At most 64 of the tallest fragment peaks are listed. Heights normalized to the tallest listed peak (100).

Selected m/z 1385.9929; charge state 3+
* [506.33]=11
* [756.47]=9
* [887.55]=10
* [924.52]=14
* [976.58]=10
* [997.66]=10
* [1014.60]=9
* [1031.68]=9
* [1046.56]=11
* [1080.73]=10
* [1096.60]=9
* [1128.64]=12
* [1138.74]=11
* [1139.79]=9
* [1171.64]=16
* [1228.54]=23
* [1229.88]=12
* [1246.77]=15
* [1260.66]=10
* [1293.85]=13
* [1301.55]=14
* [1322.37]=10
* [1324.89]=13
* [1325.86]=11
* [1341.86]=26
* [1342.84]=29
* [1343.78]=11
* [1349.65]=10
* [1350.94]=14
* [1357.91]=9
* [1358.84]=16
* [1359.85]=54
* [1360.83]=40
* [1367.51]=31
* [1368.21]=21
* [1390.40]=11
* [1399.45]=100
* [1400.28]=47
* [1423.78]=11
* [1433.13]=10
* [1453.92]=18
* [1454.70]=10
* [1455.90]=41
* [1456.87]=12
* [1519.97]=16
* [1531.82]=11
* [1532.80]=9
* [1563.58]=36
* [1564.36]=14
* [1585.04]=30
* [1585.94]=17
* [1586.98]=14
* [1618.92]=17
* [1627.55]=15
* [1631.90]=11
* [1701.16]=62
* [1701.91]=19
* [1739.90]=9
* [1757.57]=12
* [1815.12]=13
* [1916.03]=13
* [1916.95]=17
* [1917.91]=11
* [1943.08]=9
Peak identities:
506.33 y4
924.52 y7 +RM[Oxidation]D
1096.60 y9 +GD
1423.78 y13
1171.64 y21++
1322.37 y24++ +GML
1350.94 y25++ +G
1399.45 y26++ +P
1455.90 y27++ +I
1519.97 y28++ +Q
1563.58 y29++ +S
1627.55 y30++ +Q
1701.16 y31++ +F
1757.57 y32++ +I
756.47 b7
1031.68 b9 +FQ
1246.77 b11 +SQ
1359.85 b12 +I
1815.12 b17
1138.74 b21++
1367.51 b25++
1390.40 y26-H2O++
1014.60 b9-NH3
1342.84 b12-NH3
1228.54 y22++ or b11-H2O
1293.85 y23++ or b24-H2O++
1341.86 b12-H2O or y25-H2O++
1343.78 b12-NH3 M+1
1360.83 b12 M+1
Top hit: TLVNTNIFQSQIPGGMLSNMESQLEAQGAGDRM[Oxidation]DEVMK
Probability: 45%
Other possibilities: TLVNTNIFQSQIPGGMLSNMESQLEAQGAGDRMDEVM[Oxidation]K 25%; TLVNTNIFQSQIPGGMLSNM[Oxidation]ESQLEAQGAGDRMDEVMK 15%
Protein's organism: Cutibacterium granulosum

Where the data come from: The sample was prepared from Cutibacterium granulosum DSM 20700. The sample was digested using trypsin. For these measurements the instrument was Orbitrap Fusion Lumos and fragmentation was done by CID. Low-resolution MS/MS; allow 0.5 m/z on fragment masses.